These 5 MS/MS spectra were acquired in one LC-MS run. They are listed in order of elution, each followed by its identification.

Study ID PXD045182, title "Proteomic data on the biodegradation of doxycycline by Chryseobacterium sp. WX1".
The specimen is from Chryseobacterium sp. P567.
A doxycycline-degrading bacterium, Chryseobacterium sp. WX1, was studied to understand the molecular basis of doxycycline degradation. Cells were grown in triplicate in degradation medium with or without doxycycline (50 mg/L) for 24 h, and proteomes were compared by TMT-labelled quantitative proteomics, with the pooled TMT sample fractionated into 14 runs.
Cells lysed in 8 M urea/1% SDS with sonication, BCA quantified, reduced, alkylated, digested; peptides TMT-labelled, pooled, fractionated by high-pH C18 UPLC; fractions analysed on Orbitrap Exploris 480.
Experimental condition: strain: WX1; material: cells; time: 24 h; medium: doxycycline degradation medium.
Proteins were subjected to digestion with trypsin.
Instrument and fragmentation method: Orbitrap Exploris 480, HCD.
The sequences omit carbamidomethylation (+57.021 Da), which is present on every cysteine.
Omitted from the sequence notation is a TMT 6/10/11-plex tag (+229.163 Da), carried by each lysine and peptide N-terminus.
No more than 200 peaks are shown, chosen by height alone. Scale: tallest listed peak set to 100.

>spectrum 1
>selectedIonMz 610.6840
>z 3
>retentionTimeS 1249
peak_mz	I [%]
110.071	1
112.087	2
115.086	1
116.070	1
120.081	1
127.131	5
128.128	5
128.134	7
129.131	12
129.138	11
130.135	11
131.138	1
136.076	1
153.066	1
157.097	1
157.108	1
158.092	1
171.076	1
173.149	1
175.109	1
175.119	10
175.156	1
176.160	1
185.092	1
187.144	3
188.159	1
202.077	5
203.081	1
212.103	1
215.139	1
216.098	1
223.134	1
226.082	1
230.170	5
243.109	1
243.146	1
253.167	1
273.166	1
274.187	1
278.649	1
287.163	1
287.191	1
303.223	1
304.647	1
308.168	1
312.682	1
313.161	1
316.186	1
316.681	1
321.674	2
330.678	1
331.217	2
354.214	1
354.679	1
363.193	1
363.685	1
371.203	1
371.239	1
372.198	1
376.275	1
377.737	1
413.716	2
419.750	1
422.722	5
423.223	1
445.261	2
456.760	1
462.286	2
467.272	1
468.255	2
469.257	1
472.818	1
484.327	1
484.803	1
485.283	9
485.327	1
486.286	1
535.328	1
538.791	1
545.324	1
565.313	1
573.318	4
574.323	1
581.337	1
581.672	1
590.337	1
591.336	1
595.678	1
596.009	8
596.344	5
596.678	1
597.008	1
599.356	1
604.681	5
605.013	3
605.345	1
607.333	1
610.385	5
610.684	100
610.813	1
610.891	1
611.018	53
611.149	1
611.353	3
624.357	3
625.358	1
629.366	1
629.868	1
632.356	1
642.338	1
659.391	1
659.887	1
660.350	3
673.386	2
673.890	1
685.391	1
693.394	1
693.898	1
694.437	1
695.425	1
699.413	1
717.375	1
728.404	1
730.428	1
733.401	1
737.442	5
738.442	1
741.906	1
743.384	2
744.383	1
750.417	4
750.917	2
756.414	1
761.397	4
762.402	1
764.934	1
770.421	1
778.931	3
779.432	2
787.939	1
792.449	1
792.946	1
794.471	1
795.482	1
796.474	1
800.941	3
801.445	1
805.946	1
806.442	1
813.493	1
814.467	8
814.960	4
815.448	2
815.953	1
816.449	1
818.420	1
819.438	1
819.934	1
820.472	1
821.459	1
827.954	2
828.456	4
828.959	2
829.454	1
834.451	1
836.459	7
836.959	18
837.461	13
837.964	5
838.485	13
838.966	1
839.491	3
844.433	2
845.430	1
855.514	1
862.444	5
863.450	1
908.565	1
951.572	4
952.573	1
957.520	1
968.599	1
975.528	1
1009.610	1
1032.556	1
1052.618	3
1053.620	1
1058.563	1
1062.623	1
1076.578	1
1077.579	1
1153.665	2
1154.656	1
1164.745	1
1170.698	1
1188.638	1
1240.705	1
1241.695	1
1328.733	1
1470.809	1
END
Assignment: TNQSTTITLRPNVR, secure
Monoisotopic mass: 1829.0322 Da
Precursor neutral mass: 1829.030 Da
Annotated peaks: [(175.119, "y1"), (274.187, "y2"), (485.283, "y4"), (243.146, "y4++"), (377.737, "y6++"), (855.514, "y7"), (968.599, "y8"), (484.803, "y8++"), (535.328, "y9++"), (1170.698, "y10"), (629.366, "y11++"), (693.394, "y12++"), (750.417, "y13++"), (331.217, "b1"), (445.261, "b2"), (573.318, "b3"), (660.350, "b4"), (761.397, "b5"), (862.444, "b6"), (975.528, "b7"), (1076.578, "b8"), (673.386, "b10++"), (778.931, "b12++"), (157.108, "y1-H2O"), (158.092, "y1-NH3"), (371.203, "y3-NH3"), (467.272, "y4-H2O"), (468.255, "y4-NH3"), (624.357, "y5-NH3"), (312.682, "y5-NH3++"), (737.442, "y6-NH3"), (838.485, "y7-NH3"), (419.750, "y7-NH3++"), (951.572, "y8-NH3"), (1052.618, "y9-NH3"), (1153.665, "y10-NH3"), (1240.705, "y11-NH3"), (741.906, "y13-NH3++"), (642.338, "b4-H2O"), (743.384, "b5-H2O"), (844.433, "b6-H2O"), (957.520, "b7-H2O"), (1058.563, "b8-H2O"), (1328.733, "b10-NH3"), (770.421, "b12-NH3++"), (303.223, "a1"), (545.324, "a3"), (632.356, "a4"), (733.401, "a5"), (834.451, "a6"), (604.681, "precursor-H2O+++"), (610.684, "precursor+++"), (187.144, "int TI-CO"), (212.103, "int PN"), (215.139, "int TI"), (216.098, "int QS"), (243.109, "int NQ"), (316.186, "int TTI"), (371.239, "int TLR"), (484.327, "int ITLR"), (112.087, "R-NH3 immonium"), (230.170, "intact tag"), (127.131, "reporter ion"), (128.128, "reporter ion"), (128.134, "reporter ion"), (129.131, "reporter ion"), (129.138, "reporter ion"), (130.135, "reporter ion"), (131.138, "reporter ion"), (469.257, "y4-NH3 isotope"), (486.286, "y4 isotope"), (574.323, "b3 isotope"), (605.013, "precursor-H2O+++ isotope"), (605.345, "precursor-H2O+++ 2nd isotope"), (611.018, "precursor+++ isotope"), (611.353, "precursor+++ 2nd isotope"), (625.358, "y5-NH3 isotope"), (629.868, "y11++ isotope"), (673.890, "b10++ isotope"), (693.898, "y12++ isotope"), (738.442, "y6-NH3 isotope"), (744.383, "b5-H2O isotope"), (750.917, "y13++ isotope"), (762.402, "b5 isotope"), (779.432, "b12++ isotope"), (839.491, "y7-NH3 isotope"), (845.430, "b6-H2O isotope"), (863.450, "b6 isotope"), (952.573, "y8-NH3 isotope"), (1053.620, "y9-NH3 isotope"), (1077.579, "b8 isotope")]

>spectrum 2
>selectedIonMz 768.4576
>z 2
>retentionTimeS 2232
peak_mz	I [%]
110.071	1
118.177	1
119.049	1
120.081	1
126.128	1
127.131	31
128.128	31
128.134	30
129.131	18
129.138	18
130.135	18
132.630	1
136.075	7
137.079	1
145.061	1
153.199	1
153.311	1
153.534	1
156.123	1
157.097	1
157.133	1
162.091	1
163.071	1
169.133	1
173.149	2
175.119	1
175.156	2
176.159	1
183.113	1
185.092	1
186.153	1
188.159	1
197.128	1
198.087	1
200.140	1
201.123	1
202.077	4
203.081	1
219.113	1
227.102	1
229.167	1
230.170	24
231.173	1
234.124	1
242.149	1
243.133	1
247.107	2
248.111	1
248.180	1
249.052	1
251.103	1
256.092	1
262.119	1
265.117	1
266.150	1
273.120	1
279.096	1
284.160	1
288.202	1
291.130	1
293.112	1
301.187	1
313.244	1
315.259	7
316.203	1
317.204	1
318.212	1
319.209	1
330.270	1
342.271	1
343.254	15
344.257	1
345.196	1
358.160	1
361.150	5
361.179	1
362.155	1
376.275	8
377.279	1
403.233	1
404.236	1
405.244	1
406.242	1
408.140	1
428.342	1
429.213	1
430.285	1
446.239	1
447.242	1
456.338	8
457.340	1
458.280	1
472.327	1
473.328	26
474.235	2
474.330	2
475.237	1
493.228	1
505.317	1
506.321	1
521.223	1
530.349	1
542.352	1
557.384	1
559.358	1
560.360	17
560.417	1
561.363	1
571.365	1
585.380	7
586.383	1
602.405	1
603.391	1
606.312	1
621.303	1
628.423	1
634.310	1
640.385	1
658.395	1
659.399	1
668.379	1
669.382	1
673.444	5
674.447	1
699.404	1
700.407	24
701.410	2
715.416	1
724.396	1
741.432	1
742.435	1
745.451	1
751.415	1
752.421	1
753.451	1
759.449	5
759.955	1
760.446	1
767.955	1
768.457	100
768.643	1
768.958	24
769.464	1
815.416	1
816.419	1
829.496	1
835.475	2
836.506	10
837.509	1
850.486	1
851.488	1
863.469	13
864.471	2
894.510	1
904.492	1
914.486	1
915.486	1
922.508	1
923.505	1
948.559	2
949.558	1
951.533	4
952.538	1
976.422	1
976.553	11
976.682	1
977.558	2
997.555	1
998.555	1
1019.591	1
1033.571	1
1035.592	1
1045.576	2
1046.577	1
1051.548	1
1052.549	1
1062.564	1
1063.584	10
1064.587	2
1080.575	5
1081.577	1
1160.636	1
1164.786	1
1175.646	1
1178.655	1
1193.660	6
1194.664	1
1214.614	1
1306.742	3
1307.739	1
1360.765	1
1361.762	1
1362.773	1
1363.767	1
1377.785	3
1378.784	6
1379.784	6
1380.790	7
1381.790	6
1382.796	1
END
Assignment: LLEDYISPK, secure
Monoisotopic mass: 1534.9012 Da
Precursor neutral mass: 1534.901 Da
Annotated peaks: [(376.275, "y1"), (473.328, "y2"), (560.360, "y3"), (673.444, "y4"), (836.506, "y5"), (951.533, "y6"), (1080.575, "y7"), (1193.660, "y8"), (343.254, "b1"), (456.338, "b2"), (585.380, "b3"), (700.407, "b4"), (863.469, "b5"), (976.553, "b6"), (1063.584, "b7"), (1160.636, "b8"), (542.352, "y3-H2O"), (1062.564, "y7-H2O"), (1175.646, "y8-H2O"), (1045.576, "b7-H2O"), (315.259, "a1"), (428.342, "a2"), (557.384, "a3"), (835.475, "a5"), (948.559, "a6"), (1035.592, "a7"), (759.449, "precursor-H2O++"), (768.457, "precursor++"), (157.097, "int SP-CO"), (183.113, "int IS-H2O"), (185.092, "int SP"), (201.123, "int IS"), (243.133, "int LE"), (251.103, "int DY-CO"), (279.096, "int DY"), (358.160, "int LED"), (408.140, "int EDY"), (521.223, "int LEDY"), (136.075, "Y immonium"), (230.170, "intact tag"), (126.128, "reporter ion"), (127.131, "reporter ion"), (128.128, "reporter ion"), (128.134, "reporter ion"), (129.131, "reporter ion"), (129.138, "reporter ion"), (130.135, "reporter ion"), (137.079, "Y immonium isotope"), (231.173, "intact tag isotope"), (344.257, "b1 isotope"), (377.279, "y1 isotope"), (457.340, "b2 isotope"), (474.330, "y2 isotope"), (561.363, "y3 isotope"), (586.383, "b3 isotope"), (674.447, "y4 isotope"), (701.410, "b4 isotope"), (759.955, "precursor-H2O++ isotope"), (768.958, "precursor++ isotope"), (769.464, "precursor++ 2nd isotope"), (837.509, "y5 isotope"), (864.471, "b5 isotope"), (949.558, "a6 isotope"), (952.538, "y6 isotope"), (977.558, "b6 isotope"), (1046.577, "b7-H2O isotope"), (1064.587, "b7 isotope"), (1081.577, "y7 isotope"), (1194.664, "y8 isotope")]

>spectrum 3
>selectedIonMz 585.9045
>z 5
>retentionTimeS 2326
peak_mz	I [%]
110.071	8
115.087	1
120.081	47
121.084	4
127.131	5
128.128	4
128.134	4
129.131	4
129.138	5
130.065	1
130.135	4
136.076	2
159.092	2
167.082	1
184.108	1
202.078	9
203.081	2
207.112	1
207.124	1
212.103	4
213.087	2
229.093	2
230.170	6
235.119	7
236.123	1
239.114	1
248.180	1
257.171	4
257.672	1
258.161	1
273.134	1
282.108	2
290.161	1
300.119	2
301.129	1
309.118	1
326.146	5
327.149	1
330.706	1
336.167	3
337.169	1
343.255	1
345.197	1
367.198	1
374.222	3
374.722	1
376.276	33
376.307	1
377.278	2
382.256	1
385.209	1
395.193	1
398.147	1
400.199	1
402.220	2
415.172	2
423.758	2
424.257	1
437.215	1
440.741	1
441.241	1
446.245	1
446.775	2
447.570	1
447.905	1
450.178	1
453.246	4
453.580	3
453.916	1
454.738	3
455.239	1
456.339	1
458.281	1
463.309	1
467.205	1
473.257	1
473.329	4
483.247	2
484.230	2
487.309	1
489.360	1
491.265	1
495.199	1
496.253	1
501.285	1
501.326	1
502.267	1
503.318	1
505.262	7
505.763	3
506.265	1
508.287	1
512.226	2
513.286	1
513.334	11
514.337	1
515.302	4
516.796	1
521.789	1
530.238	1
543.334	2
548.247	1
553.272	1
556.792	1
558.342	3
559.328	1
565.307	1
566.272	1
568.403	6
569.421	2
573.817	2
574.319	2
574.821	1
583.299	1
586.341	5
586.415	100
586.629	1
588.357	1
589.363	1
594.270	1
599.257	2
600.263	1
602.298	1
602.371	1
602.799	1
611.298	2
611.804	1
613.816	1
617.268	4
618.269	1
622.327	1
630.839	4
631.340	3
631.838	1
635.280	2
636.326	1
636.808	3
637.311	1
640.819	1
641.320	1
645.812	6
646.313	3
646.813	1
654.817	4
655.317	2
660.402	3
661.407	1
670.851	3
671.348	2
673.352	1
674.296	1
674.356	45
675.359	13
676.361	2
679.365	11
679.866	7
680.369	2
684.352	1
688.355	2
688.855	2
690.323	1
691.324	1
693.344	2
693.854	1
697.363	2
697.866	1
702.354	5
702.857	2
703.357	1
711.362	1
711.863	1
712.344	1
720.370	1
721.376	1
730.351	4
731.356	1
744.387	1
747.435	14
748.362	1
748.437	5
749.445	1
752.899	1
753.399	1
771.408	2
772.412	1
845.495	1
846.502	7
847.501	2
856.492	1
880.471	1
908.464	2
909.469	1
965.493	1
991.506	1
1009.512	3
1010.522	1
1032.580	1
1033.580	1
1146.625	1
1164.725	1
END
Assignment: DTLDPHTPDSIFPNNWVSFHK, secure
Monoisotopic mass: 2924.4863 Da
Precursor neutral mass: 2924.486 Da
Annotated peaks: [(376.276, "y1"), (513.334, "y2"), (257.171, "y2++"), (660.402, "y3"), (330.706, "y3++"), (747.435, "y4"), (374.222, "y4++"), (846.502, "y5"), (423.758, "y5++"), (1032.580, "y6"), (516.796, "y6++"), (1146.625, "y7"), (573.817, "y7++"), (630.839, "y8++"), (679.365, "y9++"), (453.246, "y9+++"), (752.899, "y10++"), (502.267, "y10+++"), (673.352, "y15+++"), (345.197, "b1"), (446.245, "b2"), (559.328, "b3"), (674.356, "b4"), (771.408, "b5"), (908.464, "b6"), (454.738, "b6++"), (1009.512, "b7"), (505.262, "b7++"), (611.298, "b9++"), (654.817, "b10++"), (711.362, "b11++"), (508.287, "y6-NH3++"), (565.307, "y7-NH3++"), (622.327, "y8-NH3++"), (670.851, "y9-NH3++"), (744.387, "y10-NH3++"), (753.399, "b5-H2O"), (991.506, "b7-H2O"), (496.253, "b7-H2O++"), (602.298, "b9-H2O++"), (645.812, "b10-H2O++"), (702.354, "b11-H2O++"), (880.471, "a6"), (184.108, "int PN-CO"), (207.124, "int PH-CO"), (212.103, "int PN"), (213.087, "int DP"), (229.093, "int NN"), (235.119, "int PH"), (239.114, "int HT"), (273.134, "int NW-CO"), (282.108, "int PDS-H2O"), (300.119, "int PDS"), (301.129, "int NW"), (326.146, "int PNN"), (336.167, "int PHT"), (400.199, "int NWV"), (415.172, "int NNW"), (512.226, "int PNNW"), (548.247, "int PHTPD"), (635.280, "int PHTPDS"), (110.071, "H immonium"), (120.081, "F immonium"), (159.092, "W immonium"), (230.170, "intact tag"), (127.131, "reporter ion"), (128.128, "reporter ion"), (128.134, "reporter ion"), (129.131, "reporter ion"), (129.138, "reporter ion"), (130.135, "reporter ion"), (121.084, "F immonium isotope"), (236.123, "int PH isotope"), (257.672, "y2++ isotope"), (327.149, "int PNN isotope"), (337.169, "int PHT isotope"), (374.722, "y4++ isotope"), (377.278, "y1 isotope"), (424.257, "y5++ isotope"), (453.580, "y9+++ isotope"), (453.916, "y9+++ 2nd isotope"), (455.239, "b6++ isotope"), (505.763, "b7++ isotope"), (506.265, "b7++ 2nd isotope"), (514.337, "y2 isotope"), (574.319, "y7++ isotope"), (574.821, "y7++ 2nd isotope"), (602.799, "b9-H2O++ isotope"), (611.804, "b9++ isotope"), (631.340, "y8++ isotope"), (631.838, "y8++ 2nd isotope"), (646.313, "b10-H2O++ isotope"), (646.813, "b10-H2O++ 2nd isotope"), (655.317, "b10++ isotope"), (661.407, "y3 isotope"), (671.348, "y9-NH3++ isotope"), (675.359, "b4 isotope"), (676.361, "b4 2nd isotope"), (679.866, "y9++ isotope"), (680.369, "y9++ 2nd isotope"), (702.857, "b11-H2O++ isotope"), (703.357, "b11-H2O++ 2nd isotope"), (711.863, "b11++ isotope"), (748.437, "y4 isotope"), (749.445, "y4 2nd isotope"), (772.412, "b5 isotope"), (847.501, "y5 isotope"), (909.469, "b6 isotope"), (1010.522, "b7 isotope"), (1033.580, "y6 isotope")]

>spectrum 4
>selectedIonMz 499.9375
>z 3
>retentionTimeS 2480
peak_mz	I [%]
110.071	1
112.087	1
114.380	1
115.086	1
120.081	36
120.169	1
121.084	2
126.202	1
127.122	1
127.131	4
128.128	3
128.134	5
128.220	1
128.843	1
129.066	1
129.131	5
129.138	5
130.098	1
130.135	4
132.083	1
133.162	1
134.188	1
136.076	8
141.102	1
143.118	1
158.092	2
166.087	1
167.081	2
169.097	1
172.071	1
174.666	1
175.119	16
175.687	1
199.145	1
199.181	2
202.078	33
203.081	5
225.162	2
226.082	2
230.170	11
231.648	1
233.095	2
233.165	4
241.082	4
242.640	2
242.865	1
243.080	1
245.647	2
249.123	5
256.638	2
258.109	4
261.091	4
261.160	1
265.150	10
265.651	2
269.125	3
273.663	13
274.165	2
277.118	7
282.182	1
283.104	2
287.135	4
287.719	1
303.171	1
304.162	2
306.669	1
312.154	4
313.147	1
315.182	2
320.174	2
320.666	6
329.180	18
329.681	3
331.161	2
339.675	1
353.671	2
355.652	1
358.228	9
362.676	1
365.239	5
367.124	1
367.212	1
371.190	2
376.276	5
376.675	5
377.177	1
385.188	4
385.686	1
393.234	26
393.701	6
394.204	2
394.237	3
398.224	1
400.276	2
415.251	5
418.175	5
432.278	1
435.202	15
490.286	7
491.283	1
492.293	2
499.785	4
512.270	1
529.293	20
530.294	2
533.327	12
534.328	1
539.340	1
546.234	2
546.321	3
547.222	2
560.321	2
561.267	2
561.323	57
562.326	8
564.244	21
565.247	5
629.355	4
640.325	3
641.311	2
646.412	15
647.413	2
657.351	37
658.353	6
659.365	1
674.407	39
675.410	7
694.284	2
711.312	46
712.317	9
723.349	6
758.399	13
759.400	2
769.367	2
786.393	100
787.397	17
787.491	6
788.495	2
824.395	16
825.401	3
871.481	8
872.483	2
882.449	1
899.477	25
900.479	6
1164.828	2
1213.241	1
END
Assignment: YPAIIFEMER, secure
Monoisotopic mass: 1496.7900 Da
Precursor neutral mass: 1496.791 Da
Annotated peaks: [(175.119, "y1"), (304.162, "y2"), (435.202, "y3"), (564.244, "y4"), (711.312, "y5"), (824.395, "y6"), (393.234, "b1"), (490.286, "b2"), (561.323, "b3"), (674.407, "b4"), (787.491, "b5"), (158.092, "y1-NH3"), (287.135, "y2-NH3"), (418.175, "y3-NH3"), (546.234, "y4-H2O"), (547.222, "y4-NH3"), (694.284, "y5-NH3"), (365.239, "a1"), (533.327, "a3"), (646.412, "a4"), (141.102, "int PA-CO"), (169.097, "int PA"), (233.095, "int EM-CO"), (233.165, "int IF-CO"), (243.080, "int EM-H2O"), (249.123, "int FE-CO"), (261.091, "int EM"), (261.160, "int IF"), (277.118, "int FE"), (282.182, "int PAI"), (112.087, "R-NH3 immonium"), (120.081, "F immonium"), (136.076, "Y immonium"), (230.170, "intact tag"), (127.122, "reporter ion"), (127.131, "reporter ion"), (128.128, "reporter ion"), (128.134, "reporter ion"), (129.131, "reporter ion"), (129.138, "reporter ion"), (130.135, "reporter ion"), (121.084, "F immonium isotope"), (394.237, "b1 isotope"), (534.328, "a3 isotope"), (562.326, "b3 isotope"), (565.247, "y4 isotope"), (647.413, "a4 isotope"), (675.410, "b4 isotope"), (712.317, "y5 isotope"), (788.495, "b5 isotope"), (825.401, "y6 isotope")]

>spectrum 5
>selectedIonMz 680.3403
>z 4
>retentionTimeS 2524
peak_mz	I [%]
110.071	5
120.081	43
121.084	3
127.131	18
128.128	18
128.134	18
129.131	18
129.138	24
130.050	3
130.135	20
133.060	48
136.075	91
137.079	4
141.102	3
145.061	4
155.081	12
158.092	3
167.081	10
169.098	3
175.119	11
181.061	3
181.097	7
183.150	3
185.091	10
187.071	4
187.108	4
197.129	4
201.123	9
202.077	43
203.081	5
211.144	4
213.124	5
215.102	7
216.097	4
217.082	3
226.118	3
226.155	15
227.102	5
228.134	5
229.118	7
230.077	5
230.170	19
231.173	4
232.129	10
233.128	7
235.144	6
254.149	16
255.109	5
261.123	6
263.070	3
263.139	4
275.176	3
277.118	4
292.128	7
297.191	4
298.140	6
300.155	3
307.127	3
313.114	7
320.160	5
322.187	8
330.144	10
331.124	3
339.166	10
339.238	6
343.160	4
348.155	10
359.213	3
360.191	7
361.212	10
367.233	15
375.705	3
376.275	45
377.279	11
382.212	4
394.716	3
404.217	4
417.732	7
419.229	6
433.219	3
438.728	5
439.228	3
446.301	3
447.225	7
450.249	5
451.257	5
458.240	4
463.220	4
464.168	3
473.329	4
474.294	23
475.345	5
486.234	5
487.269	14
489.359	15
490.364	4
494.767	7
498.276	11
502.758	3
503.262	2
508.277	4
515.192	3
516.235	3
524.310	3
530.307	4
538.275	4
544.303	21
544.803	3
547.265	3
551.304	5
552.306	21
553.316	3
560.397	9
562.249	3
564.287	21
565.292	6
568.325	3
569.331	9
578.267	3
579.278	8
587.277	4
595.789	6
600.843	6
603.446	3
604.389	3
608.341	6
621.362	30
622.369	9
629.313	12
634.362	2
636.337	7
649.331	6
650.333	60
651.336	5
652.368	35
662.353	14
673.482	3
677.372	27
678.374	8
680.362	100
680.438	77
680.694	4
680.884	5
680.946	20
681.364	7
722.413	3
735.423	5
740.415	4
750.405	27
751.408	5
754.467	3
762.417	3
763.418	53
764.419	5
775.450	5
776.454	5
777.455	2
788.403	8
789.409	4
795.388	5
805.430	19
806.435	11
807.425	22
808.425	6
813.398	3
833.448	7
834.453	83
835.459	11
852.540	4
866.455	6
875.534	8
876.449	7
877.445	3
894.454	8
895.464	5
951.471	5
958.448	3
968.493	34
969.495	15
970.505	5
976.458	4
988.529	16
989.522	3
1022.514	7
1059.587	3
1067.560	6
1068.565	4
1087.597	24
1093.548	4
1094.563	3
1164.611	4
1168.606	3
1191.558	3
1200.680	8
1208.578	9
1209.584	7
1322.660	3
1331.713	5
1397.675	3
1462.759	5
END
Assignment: MLFEGSQADLNDTVYQLNQFR, secure
Monoisotopic mass: 2717.3322 Da
Precursor neutral mass: 2717.332 Da
Annotated peaks: [(175.119, "y1"), (322.187, "y2"), (450.249, "y3"), (564.287, "y4"), (677.372, "y5"), (805.430, "y6"), (968.493, "y7"), (1067.560, "y8"), (1168.606, "y9"), (1397.675, "y11"), (813.398, "y13++"), (361.212, "b1"), (474.294, "b2"), (621.362, "b3"), (750.405, "b4"), (807.425, "b5"), (894.454, "b6"), (1022.514, "b7"), (1093.548, "b8"), (1208.578, "b9"), (158.092, "y1-NH3"), (433.219, "y3-NH3"), (547.265, "y4-NH3"), (788.403, "y6-NH3"), (951.471, "y7-NH3"), (976.458, "y17-NH3++"), (876.449, "b6-H2O"), (1191.558, "b9-NH3"), (446.301, "a2"), (722.413, "a4"), (300.155, "int ADL"), (313.114, "int NDT-H2O"), (331.124, "int NDT"), (343.160, "int DLN"), (447.225, "int LFEG"), (503.262, "int LNQF"), (120.081, "F immonium"), (136.075, "Y immonium"), (230.170, "intact tag"), (127.131, "reporter ion"), (128.128, "reporter ion"), (128.134, "reporter ion"), (129.131, "reporter ion"), (129.138, "reporter ion"), (130.135, "reporter ion"), (121.084, "F immonium isotope"), (137.079, "Y immonium isotope"), (231.173, "intact tag isotope"), (565.292, "y4 isotope"), (622.369, "b3 isotope"), (678.374, "y5 isotope"), (751.408, "b4 isotope"), (789.409, "y6-NH3 isotope"), (806.435, "y6 isotope"), (808.425, "b5 isotope"), (877.445, "b6-H2O isotope"), (895.464, "b6 isotope"), (969.495, "y7 isotope"), (970.505, "y7 2nd isotope"), (1068.565, "y8 isotope"), (1209.584, "b9 isotope")]